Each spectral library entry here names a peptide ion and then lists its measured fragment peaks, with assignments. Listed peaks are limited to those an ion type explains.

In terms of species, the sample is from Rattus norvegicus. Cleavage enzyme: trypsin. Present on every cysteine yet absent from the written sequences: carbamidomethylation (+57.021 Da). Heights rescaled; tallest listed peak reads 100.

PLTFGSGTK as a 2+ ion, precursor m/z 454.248
120.081 18 Imm-F
129.102 22 y(1)-H2O
130.087 15 y(1)-NH3
147.113 17 y(1)
183.149 100 a(2)
211.144 21 b(2)
248.160 9 y(2)
305.182 14 y(3)
306.145 4 int(TFG)
392.215 13 y(4)
449.236 28 y(5)
596.302 19 y(6)
679.341 6 y(7)-H2O
697.352 35 y(7)
810.438 13 y(8)
Match confidence: 99%

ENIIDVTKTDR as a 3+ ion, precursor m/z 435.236
102.055 17 a(1)
112.087 21 Imm-R-NH3
175.119 100 y(1)
226.082 18 b(2)-H2O
290.145 10 y(2)
301.667 10 y(5)-H2O++
310.672 18 y(5)++
391.194 53 y(3)
417.719 25 y(7)++
474.261 17 y(8)++
519.288 30 y(4)
620.336 50 y(5)
834.427 17 y(7)
Match confidence: 85%

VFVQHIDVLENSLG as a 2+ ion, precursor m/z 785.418
102.055 36 Imm-E
110.072 45 Imm-H
120.081 93 Imm-F
173.129 57 int(SL-CO)
174.088 14 int(NS-CO)
183.113 9 int(SL-H2O)
184.072 27 int(NS-H2O)
189.124 34 y(2)
201.124 27 int(SL)
202.082 36 int(NS)
215.139 15 int(LE-CO)
219.149 73 a(2)
223.155 14 int(HI-CO)
226.082 33 int(EN-H2O)
243.134 22 int(LE)
244.093 16 int(EN)
247.144 75 b(2)
251.150 15 int(HI)
266.125 15 int(QH)
297.157 12 int(NSL-H2O)
313.115 35 int(ENS-H2O)
315.166 12 int(NSL)
328.187 10 int(IDV)
331.125 9 int(ENS)
346.212 10 b(3)
365.194 17 int(VQH)
366.177 28 int(HID)
379.209 13 int(QHI)
420.224 10 b(7)++
465.245 15 int(HIDV)
512.264 12 int(FVQH)
583.334 29 a(5)
611.331 61 b(5)
696.418 11 a(6)
724.414 47 b(6)
822.416 10 b(7)-NH3
839.441 99 b(7)
910.518 14 a(8)
938.510 100 b(8)
1051.594 32 b(9)
1180.636 25 b(10)
Match confidence: 99%